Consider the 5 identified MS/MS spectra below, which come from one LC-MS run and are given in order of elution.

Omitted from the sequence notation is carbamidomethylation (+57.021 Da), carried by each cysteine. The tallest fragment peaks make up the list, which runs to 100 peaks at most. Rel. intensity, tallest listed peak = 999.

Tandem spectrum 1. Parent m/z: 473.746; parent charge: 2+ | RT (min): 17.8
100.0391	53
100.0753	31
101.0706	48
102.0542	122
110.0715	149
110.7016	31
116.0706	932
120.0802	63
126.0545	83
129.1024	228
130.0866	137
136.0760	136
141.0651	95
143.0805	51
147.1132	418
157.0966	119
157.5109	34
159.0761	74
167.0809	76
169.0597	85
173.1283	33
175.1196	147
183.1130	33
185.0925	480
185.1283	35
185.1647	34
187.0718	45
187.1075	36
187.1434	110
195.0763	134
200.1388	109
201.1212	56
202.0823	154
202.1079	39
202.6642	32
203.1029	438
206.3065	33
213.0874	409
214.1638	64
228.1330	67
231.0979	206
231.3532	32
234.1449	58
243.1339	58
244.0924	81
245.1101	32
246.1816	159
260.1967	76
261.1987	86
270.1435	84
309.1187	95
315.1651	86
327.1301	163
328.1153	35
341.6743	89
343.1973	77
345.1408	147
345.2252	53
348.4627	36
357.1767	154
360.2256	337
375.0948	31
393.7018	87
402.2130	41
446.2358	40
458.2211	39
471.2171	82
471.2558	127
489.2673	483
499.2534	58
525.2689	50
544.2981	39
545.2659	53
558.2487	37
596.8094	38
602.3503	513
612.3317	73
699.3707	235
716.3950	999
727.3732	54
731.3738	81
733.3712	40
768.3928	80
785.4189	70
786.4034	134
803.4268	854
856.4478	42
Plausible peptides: {"(+42.01)-TSNLENVK": 0.99}
Matched intensity: 68% | Species: Homo sapiens | Observed mass: 945.477 Da
Peak annotations:
716.3950	y6
116.0706	a1
803.4268	y7
602.3503	y5
489.2673	y4
203.1029	a2
147.1132	y1
213.0874	b2-H2O
360.2256	y3
699.3707	y6-NH3
129.1024	y1-H2O
231.0979	b2
327.1301	b3-H2O
246.1816	y2
357.1767	internal NLE
202.0823	internal SN
345.1408	b3
130.0866	y1-NH3
786.4034	y7-NH3
471.2558	y4-H2O
102.0542	imm E
200.1388	internal NL-CO
393.7018	y7-NH3 2+
315.1651	internal SNL
471.2171	internal NLEN
244.0924	internal EN
343.1973	y3-NH3
785.4189	y7-H2O
228.1330	internal NL
243.1339	internal LE
402.2130	y7 2+
458.2211	b4
328.1153	b3-NH3

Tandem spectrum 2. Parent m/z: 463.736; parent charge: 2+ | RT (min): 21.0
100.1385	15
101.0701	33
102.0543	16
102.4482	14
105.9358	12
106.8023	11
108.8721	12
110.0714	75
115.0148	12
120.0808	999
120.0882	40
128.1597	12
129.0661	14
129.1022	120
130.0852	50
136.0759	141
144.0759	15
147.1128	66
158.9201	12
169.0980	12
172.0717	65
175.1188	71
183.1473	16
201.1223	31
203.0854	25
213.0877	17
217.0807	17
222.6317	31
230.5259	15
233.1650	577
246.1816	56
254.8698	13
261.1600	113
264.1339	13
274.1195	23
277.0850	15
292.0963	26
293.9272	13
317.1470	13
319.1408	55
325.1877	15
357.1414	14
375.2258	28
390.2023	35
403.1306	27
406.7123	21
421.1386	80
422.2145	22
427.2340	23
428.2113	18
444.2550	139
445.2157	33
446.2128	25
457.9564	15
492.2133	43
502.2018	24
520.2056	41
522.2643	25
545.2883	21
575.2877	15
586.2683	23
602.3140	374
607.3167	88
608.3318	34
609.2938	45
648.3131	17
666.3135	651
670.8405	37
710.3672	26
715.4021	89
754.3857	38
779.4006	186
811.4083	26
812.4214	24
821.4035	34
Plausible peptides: {"FLGSM(+15.99)EVK": 0.99}
Matched intensity: 68% | Species: Homo sapiens | Observed mass: 925.457 Da
Peak annotations:
120.0808	imm F
666.3135	y6
233.1650	a2
602.3140	y6-CH4SO
779.4006	y7
129.1022	y1-H2O
261.1600	b2
715.4021	y7-CH4SO
421.1386	internal GSM(+15.99)E
147.1128	y1
246.1816	y2
130.0852	y1-NH3
609.2938	y5
390.2023	y7 2+
375.2258	y3
292.0963	internal GSM(+15.99)
522.2643	y4
102.0543	imm E
277.0850	internal M(+15.99)E

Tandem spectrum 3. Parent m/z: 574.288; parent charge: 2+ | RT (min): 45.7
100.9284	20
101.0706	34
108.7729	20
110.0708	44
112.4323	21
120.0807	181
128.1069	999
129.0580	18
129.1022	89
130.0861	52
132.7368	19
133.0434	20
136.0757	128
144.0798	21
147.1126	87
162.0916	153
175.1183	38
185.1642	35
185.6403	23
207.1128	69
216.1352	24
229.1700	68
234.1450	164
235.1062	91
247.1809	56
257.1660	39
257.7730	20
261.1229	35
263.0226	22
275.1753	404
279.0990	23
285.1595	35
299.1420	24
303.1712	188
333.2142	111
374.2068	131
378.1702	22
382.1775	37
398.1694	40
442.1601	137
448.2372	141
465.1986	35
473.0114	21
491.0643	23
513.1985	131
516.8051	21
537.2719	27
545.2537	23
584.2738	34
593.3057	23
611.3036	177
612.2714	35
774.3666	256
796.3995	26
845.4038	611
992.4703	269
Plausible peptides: {"(+42.01)-IFAYYDVSK": 0.99}
Matched intensity: 83% | Species: Homo sapiens | Observed mass: 1146.561 Da
Peak annotations:
128.1069	a1
845.4038	y7
275.1753	a2
992.4703	y8
774.3666	y6
303.1712	b2
120.0807	imm F
611.3036	y5
234.1450	y2
448.2372	y4
442.1601	internal YYD
513.1985	internal AYYD
374.2068	b3
136.0757	imm Y
333.2142	y3
235.1062	internal AY
129.1022	y1-H2O
147.1126	y1
207.1128	internal AY-CO
130.0861	y1-NH3
398.1694	internal AYY
382.1775	internal FAY
465.1986	internal YDVS
285.1595	b2-H2O
537.2719	b4
216.1352	y2-H2O
279.0990	internal YD

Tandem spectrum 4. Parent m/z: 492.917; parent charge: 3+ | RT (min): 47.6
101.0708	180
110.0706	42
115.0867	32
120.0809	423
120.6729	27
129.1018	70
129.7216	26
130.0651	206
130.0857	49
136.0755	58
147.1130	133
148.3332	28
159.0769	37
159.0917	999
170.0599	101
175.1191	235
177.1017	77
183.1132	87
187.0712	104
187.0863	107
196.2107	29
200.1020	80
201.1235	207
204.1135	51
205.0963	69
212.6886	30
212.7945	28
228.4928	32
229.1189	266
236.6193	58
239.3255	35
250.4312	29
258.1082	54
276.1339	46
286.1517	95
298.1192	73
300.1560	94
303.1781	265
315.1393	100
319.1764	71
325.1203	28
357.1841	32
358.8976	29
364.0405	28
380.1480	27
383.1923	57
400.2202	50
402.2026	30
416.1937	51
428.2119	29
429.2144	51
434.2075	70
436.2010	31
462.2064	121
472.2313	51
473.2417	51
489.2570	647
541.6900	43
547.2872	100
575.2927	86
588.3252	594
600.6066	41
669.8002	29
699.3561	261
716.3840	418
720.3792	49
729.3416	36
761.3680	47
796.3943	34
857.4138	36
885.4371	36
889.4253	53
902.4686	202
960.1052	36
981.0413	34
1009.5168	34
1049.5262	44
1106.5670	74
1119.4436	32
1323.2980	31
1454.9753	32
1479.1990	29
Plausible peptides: {"LDAAGFWQVWQR": 0.99}
Matched intensity: 70% | Species: Homo sapiens | Observed mass: 1475.729 Da
Peak annotations:
159.0917	imm W
489.2570	y3
588.3252	y4
120.0809	imm F
716.3840	y5
229.1189	b2
303.1781	y2
699.3561	y5-NH3
175.1191	y1
201.1235	a2
902.4686	y6
101.0708	imm Q
187.0712	internal DA
547.2872	a6
286.1517	y2-NH3
300.1560	b3
575.2927	b6
200.1020	internal AAG
177.1017	internal GF-CO
1106.5670	y8
205.0963	internal GF
236.6193	y3-NH3 2+
258.1082	internal DAA
889.4253	b8
472.2313	y3-NH3
400.2202	a5
761.3680	b7
276.1339	internal AGF
1049.5262	y7
159.0769	internal DA-CO
885.4371	y6-NH3
428.2119	b5

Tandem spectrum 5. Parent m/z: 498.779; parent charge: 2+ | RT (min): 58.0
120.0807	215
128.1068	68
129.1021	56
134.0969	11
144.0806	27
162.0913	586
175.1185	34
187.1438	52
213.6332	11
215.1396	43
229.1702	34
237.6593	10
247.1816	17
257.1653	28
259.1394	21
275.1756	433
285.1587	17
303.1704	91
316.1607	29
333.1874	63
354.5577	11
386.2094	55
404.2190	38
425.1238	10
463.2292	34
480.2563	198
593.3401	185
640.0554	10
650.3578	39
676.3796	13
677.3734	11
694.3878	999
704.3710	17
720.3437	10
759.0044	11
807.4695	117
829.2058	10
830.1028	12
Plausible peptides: {"(+42.01)-FITIFGTR": 0.99}
Matched intensity: 89% | Species: Homo sapiens | Observed mass: 995.543 Da
Peak annotations:
694.3878	y6
162.0913	a1
275.1756	a2
120.0807	imm F
480.2563	y4
593.3401	y5
807.4695	y7
303.1704	b2
333.1874	y3
386.2094	b3-H2O
187.1438	internal IT-CO
215.1396	internal IT
404.2190	b3
175.1185	y1
463.2292	y4-NH3
316.1607	y3-NH3
259.1394	y2-NH3
285.1587	b2-H2O
676.3796	y6-H2O

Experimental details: Species sampled: Homo sapiens. Digestion was done with trypsin. Method used for fragmentation: HCD.